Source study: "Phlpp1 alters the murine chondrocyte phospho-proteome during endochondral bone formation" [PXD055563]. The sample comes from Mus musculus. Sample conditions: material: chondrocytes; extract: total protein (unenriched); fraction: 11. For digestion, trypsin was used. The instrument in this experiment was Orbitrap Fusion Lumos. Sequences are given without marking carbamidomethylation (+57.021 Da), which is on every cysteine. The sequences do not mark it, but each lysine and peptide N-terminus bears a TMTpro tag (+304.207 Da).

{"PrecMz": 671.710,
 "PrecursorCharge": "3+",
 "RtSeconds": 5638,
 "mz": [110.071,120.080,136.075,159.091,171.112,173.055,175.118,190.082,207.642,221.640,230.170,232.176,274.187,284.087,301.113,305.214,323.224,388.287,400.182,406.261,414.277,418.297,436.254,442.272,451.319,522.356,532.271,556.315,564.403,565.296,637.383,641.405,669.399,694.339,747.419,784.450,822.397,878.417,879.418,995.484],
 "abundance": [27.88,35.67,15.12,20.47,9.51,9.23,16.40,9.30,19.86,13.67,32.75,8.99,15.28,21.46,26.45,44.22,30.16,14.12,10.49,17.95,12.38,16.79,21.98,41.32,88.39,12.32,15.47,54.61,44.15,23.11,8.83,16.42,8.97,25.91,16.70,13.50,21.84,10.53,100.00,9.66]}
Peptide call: MEEQGLADASLLK (high, 99%)
Theoretical neutral mass: 2012.1109 Da | Share of listed intensity explained: 38% | Bond coverage: 7 of 12 | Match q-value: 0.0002 | From protein: Ataxin-10 (Atxn10, P28658) | Species: Mus musculus
Annotation: 305.214: tag ion; 436.254: b1; 451.319: y1; 564.403: y2; 565.296: b2; 694.339: b3; 822.397: b4; 879.418: b5